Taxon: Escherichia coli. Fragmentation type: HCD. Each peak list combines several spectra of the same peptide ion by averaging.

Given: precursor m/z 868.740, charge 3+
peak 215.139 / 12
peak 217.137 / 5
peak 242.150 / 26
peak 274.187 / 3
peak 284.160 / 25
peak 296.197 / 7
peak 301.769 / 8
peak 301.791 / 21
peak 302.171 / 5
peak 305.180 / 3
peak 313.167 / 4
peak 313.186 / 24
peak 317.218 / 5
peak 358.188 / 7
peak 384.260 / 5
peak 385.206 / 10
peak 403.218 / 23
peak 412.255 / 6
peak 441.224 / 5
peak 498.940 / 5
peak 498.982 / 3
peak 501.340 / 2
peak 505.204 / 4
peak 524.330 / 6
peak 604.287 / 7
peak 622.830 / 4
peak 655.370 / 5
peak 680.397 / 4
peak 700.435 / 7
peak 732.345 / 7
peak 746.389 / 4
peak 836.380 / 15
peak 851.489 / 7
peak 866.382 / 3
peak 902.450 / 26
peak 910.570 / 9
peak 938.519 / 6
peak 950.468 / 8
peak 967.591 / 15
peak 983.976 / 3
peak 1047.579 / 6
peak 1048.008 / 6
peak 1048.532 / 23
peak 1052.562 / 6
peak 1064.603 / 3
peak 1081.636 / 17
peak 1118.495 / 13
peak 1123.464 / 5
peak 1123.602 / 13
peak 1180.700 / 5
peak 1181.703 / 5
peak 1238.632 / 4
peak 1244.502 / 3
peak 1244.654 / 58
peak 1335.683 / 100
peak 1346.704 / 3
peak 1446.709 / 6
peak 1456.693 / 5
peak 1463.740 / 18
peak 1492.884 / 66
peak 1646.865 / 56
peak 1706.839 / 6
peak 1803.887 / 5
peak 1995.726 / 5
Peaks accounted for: 1335.683 y12, 902.450 y16^2, 284.160 int. SPV, 1463.740 y13, 1123.602 y10, 851.489 y7, 1052.562 y9, 524.330 y4, 1446.709 y13-17, 938.519 y8, 1706.839 y15, 1048.008 y19^2, 1123.464 b10-18, 655.370 y5, 1803.887 y16, 1238.632 y11, 983.976 y17^2, 274.187 y2
Candidates, best first:
#1 T(ph)EAKGAYPGWQPDANSPVMHLVR: 95%
Mods: phosphorylation on T1 | Calculated mass: 2603.1992 Da | Share of listed intensity explained: 32% | Cleavages seen: 14 of 22 | Taxon: Escherichia coli | Order not shown by the fragments: T1-K4, G5-A6, G9-W10, P17-V18, H20-L21, V22-R23